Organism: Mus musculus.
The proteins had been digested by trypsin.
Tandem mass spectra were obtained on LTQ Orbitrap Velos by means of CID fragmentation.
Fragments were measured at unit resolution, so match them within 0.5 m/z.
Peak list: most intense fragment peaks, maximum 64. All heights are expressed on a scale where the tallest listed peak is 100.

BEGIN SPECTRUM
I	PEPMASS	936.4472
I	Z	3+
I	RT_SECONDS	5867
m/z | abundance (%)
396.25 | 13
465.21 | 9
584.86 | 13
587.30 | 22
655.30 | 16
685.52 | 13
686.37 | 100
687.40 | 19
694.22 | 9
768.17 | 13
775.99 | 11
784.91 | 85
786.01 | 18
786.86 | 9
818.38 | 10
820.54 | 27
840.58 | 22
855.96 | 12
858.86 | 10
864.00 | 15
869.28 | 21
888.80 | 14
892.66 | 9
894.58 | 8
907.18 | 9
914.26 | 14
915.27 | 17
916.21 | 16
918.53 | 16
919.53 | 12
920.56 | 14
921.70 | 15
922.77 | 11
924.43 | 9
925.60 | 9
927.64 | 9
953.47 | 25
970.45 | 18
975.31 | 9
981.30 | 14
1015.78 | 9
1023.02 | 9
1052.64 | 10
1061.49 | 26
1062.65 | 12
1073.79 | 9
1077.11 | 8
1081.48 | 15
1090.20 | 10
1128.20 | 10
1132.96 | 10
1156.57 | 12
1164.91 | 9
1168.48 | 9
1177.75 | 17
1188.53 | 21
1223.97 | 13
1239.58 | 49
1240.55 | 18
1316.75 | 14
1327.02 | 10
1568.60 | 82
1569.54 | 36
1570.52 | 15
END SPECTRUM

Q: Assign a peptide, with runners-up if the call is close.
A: (+229.16)-MPEVPGLQSAPSC(+125.05)WTTLC(+125.05)HDR, probability 99%

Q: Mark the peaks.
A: [(587.30, "b3"), (655.30, "y4"), (686.37, "b4"), (687.40, "b4+i"), (768.17, "y5"), (775.99, "y11-H2O(2+)"), (784.91, "y11(2+)"), (820.54, "y12(2+)"), (864.00, "y13(2+)"), (869.28, "y6"), (953.47, "b7"), (970.45, "y7"), (1061.49, "y17(2+)"), (1077.11, "b17(2+)"), (1081.48, "b8"), (1156.57, "y8"), (1168.48, "b9"), (1223.97, "y20(2+)"), (1239.58, "b10"), (1240.55, "b10+i"), (1568.60, "y11"), (1569.54, "y11+i")]

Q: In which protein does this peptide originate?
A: Vacuolar protein sorting-associated protein 16 homolog (Vps16, Q920Q4), residues 167 to 187.